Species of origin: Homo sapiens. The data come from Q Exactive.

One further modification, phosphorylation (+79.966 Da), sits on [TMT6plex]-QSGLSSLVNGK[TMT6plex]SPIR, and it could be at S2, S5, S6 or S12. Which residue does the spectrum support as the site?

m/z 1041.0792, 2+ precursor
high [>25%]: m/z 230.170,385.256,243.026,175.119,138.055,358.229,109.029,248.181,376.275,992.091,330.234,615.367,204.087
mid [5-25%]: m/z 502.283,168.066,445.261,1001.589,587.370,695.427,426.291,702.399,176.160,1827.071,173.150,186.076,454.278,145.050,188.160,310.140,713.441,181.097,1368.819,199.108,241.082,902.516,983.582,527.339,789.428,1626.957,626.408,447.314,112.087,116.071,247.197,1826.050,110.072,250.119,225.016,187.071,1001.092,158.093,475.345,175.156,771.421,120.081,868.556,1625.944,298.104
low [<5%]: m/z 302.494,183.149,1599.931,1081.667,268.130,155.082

The site of modification is S12; the peptide is [TMT6plex]-QSGLSSLVNGK[TMT6plex]S[Phospho]PIR. With the modification on S12 there is a fit to b6 at 789.428, b7 at 902.516 and b8 at 1001.589; with it on S6 there is not. There is a fit between b5 at 702.399, b7 at 902.516 and b8 at 1001.589 and S12, and none between b5 at 702.399, b7 at 902.516 and b8 at 1001.589 and S5. Modification at S12 explains b2 at 445.261, b3 at 502.283 and b4 at 615.367; modification at S2 does not.

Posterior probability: 99%
Peaks accounted for: 112.09: Imm-R-NH3; 158.09: y1-NH3; 175.12: y1; 230.17: intact tag; 330.23: a1; 358.23: b1; 385.26: y3; 445.26: b2; 454.28: y4-H3PO4; 502.28: b3; 587.37: a4; 615.37: b4; 702.40: b5; 771.42: b6-H2O; 789.43: b6; 868.56: y6-H3PO4; 902.52: b7; 992.09: p-H3PO4++; 1001.59: b8; 1081.67: y8-H3PO4; 1368.82: y11-H3PO4; 1625.94: y14-H3PO4; 1626.96: y14-H3PO4 isotope